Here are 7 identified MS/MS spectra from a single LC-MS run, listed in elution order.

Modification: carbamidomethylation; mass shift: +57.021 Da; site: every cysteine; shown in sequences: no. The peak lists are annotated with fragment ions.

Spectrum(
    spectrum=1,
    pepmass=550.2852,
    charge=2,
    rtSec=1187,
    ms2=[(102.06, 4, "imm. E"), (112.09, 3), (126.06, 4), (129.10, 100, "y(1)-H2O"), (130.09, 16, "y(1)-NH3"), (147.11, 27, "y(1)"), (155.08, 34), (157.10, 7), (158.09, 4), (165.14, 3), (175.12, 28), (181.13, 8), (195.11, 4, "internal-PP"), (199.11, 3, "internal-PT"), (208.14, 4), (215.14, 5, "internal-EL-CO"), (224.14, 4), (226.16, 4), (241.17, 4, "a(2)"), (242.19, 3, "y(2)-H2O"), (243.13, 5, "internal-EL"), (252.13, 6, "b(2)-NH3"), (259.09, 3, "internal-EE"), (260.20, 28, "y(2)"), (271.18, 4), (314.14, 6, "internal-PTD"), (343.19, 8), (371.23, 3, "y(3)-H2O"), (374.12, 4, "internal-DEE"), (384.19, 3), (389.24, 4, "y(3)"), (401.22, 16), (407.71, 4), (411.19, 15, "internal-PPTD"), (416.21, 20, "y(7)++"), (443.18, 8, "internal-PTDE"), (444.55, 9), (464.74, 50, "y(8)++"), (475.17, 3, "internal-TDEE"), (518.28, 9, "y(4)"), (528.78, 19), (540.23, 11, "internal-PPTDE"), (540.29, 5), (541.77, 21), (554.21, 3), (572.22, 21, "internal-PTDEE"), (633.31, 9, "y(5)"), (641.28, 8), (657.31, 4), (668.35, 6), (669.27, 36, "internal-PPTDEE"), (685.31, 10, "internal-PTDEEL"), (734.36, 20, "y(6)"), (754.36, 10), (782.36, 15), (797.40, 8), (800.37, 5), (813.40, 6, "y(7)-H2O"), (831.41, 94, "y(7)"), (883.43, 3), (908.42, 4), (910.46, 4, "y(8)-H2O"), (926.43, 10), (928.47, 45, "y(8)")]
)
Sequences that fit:
  [Carbamyl]-KPPTDEELK | very strong, 99%
Observed mass: 1098.556 Da

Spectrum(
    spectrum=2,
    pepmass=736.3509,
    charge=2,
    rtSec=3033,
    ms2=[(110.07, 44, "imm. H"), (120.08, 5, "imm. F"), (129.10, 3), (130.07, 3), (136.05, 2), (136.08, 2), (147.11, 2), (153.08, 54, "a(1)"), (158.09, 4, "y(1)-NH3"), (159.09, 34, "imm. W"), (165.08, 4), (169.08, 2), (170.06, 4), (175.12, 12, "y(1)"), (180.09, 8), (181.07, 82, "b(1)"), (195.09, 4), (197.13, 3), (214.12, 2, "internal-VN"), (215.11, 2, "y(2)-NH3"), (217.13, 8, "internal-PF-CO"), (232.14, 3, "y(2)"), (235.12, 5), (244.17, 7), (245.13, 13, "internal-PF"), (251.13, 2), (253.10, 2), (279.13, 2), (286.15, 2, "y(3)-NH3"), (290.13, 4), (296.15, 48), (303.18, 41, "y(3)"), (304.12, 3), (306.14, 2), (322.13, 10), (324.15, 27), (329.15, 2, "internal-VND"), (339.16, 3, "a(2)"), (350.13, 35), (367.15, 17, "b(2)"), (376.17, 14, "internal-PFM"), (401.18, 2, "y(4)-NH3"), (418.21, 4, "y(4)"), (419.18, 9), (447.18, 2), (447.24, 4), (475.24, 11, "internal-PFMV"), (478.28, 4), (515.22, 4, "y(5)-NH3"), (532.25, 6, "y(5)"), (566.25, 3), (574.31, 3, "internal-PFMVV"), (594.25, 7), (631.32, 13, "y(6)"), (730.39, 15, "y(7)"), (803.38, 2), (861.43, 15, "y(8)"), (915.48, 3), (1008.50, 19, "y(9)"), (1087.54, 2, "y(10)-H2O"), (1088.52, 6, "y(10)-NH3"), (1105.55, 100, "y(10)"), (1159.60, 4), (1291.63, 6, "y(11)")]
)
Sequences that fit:
  [Carbamyl]-HWPFMVVNDAGR | very strong, 99%
Observed mass: 1470.687 Da

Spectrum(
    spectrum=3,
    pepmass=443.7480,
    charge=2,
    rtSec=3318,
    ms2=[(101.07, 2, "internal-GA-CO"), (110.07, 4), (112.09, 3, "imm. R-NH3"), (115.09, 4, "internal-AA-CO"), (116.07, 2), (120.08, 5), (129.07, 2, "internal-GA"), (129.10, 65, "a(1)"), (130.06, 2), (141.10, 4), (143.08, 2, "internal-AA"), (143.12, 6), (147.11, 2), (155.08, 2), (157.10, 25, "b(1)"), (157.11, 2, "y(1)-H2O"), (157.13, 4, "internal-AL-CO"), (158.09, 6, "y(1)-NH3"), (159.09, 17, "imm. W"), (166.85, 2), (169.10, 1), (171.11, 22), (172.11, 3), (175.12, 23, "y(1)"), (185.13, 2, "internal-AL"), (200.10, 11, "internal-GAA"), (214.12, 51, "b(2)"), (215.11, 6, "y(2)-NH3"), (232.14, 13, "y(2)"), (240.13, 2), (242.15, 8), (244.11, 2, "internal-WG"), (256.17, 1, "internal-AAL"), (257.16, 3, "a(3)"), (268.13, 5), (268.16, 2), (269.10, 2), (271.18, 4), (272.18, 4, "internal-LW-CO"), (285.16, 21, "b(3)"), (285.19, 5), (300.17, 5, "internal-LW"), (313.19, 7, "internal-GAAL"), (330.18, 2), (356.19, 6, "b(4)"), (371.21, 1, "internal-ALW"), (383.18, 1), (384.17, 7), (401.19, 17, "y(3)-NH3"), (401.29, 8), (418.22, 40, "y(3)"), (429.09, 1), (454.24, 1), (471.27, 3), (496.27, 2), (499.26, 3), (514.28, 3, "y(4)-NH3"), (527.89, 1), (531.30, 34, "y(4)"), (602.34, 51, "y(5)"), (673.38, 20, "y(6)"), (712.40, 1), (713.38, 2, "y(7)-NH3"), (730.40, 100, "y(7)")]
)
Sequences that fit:
  [Carbamyl]-LGAALWGR | very strong, 99%
Observed mass: 885.481 Da

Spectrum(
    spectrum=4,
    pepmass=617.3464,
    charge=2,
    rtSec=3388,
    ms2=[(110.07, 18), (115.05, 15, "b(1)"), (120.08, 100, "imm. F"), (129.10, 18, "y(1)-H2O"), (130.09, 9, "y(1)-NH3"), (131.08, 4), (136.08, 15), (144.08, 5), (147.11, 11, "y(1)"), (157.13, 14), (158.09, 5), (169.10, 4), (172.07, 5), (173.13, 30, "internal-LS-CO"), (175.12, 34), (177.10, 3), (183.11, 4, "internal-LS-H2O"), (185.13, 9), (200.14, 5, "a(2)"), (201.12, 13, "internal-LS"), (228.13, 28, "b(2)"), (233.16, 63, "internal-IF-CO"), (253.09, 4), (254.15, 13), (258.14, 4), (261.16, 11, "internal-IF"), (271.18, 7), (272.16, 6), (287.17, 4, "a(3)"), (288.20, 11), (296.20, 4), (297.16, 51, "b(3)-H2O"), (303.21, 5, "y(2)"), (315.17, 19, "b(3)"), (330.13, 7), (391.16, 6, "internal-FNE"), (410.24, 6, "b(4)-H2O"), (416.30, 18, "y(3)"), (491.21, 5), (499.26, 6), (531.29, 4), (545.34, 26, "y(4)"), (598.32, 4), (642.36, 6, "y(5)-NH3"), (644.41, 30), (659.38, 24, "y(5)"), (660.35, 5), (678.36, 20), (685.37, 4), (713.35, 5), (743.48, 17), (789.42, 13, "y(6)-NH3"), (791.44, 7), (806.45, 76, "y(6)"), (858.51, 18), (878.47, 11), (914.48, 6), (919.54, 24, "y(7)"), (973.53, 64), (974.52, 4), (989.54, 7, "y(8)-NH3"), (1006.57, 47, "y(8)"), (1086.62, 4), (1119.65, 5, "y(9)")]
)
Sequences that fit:
  [Carbamyl]-ALSIFNELRK | strong, 90%
Observed mass: 1232.678 Da

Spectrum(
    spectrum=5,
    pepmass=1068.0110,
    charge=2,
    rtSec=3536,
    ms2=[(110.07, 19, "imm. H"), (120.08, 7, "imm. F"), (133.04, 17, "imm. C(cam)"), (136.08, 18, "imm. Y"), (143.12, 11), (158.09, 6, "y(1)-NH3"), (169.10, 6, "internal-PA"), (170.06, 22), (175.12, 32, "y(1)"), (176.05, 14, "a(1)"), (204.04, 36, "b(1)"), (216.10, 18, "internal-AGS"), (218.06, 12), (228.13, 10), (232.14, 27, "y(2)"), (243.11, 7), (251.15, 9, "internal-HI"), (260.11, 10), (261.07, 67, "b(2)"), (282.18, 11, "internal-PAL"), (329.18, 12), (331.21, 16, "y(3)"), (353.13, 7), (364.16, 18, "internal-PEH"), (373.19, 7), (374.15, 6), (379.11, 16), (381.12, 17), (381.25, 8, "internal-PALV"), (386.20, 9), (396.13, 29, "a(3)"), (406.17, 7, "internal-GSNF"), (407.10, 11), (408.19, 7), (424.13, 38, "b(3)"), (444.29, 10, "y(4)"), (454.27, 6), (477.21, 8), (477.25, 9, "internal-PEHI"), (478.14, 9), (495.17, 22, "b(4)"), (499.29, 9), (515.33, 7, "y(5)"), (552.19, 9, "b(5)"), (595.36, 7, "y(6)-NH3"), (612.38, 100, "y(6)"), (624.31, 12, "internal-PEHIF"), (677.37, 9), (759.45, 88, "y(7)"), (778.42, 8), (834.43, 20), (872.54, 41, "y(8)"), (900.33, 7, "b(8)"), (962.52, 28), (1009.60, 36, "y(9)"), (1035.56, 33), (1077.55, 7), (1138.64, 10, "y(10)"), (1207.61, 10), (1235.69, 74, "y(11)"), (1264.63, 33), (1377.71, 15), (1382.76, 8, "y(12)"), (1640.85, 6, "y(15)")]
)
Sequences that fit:
  [Carbamyl]-CGYAGSNFPEHIFPALVGR | very strong, 99%
Observed mass: 2134.007 Da

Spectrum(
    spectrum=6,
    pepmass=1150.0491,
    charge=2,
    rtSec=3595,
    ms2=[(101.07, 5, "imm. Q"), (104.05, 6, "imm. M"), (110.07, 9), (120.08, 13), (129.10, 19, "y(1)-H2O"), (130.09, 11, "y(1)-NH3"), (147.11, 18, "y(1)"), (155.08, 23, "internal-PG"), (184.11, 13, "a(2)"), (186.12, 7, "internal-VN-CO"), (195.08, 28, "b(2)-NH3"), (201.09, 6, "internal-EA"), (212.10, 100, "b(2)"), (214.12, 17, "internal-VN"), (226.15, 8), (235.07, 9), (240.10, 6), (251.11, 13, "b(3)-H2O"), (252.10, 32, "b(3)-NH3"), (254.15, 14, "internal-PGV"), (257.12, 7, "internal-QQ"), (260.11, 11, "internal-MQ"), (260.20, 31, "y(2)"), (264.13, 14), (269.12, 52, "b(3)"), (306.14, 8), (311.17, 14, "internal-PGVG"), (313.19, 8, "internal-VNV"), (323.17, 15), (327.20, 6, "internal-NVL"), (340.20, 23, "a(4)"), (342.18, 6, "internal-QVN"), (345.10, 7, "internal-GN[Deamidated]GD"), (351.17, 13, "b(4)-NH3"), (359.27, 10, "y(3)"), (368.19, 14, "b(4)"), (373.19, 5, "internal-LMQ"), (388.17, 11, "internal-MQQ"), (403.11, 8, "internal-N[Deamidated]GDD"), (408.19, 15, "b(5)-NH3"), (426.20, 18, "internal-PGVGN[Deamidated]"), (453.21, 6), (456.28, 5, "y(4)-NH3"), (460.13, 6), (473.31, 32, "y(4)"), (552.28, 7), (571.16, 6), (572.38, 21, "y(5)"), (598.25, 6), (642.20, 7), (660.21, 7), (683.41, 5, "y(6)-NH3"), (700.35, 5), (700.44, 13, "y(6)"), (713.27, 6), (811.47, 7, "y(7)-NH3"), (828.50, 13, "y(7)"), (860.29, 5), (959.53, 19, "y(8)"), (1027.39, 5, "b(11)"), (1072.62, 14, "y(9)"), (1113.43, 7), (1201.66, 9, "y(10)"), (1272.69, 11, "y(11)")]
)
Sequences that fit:
  NPGVGN[Deamidated]GDDEAAELMQQVNVLK | very strong, 99%
Observed mass: 2298.084 Da

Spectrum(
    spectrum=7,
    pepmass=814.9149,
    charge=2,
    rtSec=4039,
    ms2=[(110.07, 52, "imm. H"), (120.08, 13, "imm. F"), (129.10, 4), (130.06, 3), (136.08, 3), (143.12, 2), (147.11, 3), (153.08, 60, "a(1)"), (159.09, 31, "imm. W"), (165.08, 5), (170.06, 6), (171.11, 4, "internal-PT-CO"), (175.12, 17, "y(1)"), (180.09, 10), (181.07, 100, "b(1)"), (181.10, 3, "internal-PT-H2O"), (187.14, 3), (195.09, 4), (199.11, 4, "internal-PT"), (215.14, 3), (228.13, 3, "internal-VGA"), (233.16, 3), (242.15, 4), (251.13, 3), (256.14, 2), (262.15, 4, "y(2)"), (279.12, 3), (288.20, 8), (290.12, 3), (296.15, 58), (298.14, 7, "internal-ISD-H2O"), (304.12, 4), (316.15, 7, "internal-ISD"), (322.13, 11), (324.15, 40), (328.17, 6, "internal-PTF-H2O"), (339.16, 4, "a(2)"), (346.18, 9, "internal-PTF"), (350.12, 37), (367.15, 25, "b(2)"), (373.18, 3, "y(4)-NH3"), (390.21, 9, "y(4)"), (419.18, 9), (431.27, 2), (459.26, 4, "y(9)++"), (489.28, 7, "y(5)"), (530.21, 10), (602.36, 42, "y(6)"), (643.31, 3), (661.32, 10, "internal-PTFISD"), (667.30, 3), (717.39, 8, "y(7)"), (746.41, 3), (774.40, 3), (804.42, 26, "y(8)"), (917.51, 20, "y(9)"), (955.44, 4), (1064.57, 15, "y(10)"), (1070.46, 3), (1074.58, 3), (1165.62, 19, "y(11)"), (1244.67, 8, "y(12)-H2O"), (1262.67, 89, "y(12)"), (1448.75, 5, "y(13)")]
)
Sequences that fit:
  [Carbamyl]-HWPTFISDIVGASR | very strong, 99%
Observed mass: 1627.815 Da

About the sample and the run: The sample material stems from Homo sapiens. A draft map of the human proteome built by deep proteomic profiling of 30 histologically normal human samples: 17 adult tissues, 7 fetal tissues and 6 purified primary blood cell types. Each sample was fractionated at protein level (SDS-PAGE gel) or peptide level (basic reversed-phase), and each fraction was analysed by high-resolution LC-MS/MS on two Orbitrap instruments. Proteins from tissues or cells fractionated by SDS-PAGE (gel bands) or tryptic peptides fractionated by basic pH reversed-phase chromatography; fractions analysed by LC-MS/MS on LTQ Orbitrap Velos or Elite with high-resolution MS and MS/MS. Conditions of this sample: clinical group: histologically normal; time: adult; material: CD4+ T cells; extract: basic reversed-phase peptide fractionation; method: basic reversed-phase fractionation, LTQ Orbitrap Velos; fraction: 02. The digestion used trypsin. MS/MS fragmentation: HCD.